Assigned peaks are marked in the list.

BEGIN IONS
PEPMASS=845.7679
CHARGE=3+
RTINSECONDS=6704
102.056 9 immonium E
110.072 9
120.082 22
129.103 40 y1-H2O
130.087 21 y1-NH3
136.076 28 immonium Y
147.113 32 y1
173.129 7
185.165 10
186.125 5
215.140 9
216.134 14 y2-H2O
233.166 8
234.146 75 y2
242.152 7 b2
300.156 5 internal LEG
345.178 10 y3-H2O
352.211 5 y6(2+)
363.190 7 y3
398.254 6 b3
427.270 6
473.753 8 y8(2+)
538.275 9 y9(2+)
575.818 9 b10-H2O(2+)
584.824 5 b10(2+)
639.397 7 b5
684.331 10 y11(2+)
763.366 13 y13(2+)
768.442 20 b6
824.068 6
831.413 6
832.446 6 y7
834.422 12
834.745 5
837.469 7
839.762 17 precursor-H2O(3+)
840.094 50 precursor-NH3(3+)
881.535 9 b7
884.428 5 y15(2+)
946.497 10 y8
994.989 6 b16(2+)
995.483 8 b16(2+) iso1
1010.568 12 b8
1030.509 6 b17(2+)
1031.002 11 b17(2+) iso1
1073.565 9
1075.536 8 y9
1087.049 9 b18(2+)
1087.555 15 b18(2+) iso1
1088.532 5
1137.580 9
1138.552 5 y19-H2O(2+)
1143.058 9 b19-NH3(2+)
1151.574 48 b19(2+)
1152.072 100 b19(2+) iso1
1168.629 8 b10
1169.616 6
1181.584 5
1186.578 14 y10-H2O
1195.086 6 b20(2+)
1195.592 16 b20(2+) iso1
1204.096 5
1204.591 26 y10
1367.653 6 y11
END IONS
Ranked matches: {"LQRLQELEGTYEENERALESK": "99%"}
Elemental formula: C107H175N31O40
Bond coverage: 17 of 20
From protein: Laminin subunit beta-2 (LAMB2, P55268)
Organism: Homo sapiens
Measured neutral mass: 2534.282 Da
Residues whose order the peaks leave open: L1-Q2, L4-Q5, G9-T10

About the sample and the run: The sample under study is from Homo sapiens. Sample conditions: method: Q Exactive, LC-MS/MS. Digestion enzyme: trypsin. Fragmentation was done with HCD.